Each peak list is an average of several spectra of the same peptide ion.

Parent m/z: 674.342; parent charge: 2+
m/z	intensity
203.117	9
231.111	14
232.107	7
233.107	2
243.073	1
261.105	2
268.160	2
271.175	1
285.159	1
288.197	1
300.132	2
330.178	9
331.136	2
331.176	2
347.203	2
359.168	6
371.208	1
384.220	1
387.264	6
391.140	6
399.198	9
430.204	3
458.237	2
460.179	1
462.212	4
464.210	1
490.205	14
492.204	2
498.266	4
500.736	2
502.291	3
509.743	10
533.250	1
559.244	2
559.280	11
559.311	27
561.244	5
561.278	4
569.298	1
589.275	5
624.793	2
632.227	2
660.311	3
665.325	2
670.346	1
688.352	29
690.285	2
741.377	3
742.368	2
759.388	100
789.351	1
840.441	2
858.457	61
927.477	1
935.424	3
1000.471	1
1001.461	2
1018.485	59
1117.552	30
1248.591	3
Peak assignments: y2 = 288.197, y3 = 387.264, y4 = 502.291, y5 = 559.311, y6 = 688.352, y7 = 759.388, y8 = 858.457, y9 = 1018.485, y9++ = 509.743, y10 = 1117.552, y10++ = 559.280, y11 = 1248.591, y11++ = 624.793, b2 = 231.111, b3 = 330.178, b4 = 490.205, b5 = 589.275, b6 = 660.311, b7 = 789.351, y2-NH3 = 271.175, y6-H2O = 670.346, y7-H2O = 741.377, y7-NH3 = 742.368, y8-H2O = 840.441, y9-H2O = 1000.471, y9-NH3 = 1001.461, y9-H2O++ = 500.736, a2 = 203.117, a4 = 462.212, a5 = 561.278, prec-H2O++ = 665.325, C(cam)VA internal = 331.136, VC(cam)V internal = 359.168, MVC(cam) internal = 391.140, VC(cam)VA internal = 430.204, C(cam)VAE internal = 460.179, b3 13C = 331.176
Assignment: VMVC(cam)VAEGDVLR (confidence 99%)
Mods: carbamidomethylation on C4 | Chemical formula: C56H98N16O18S2 | Theoretical neutral mass: 1346.6686 Da

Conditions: Taxonomy: Zea mays. The data were collected using CID fragmentation.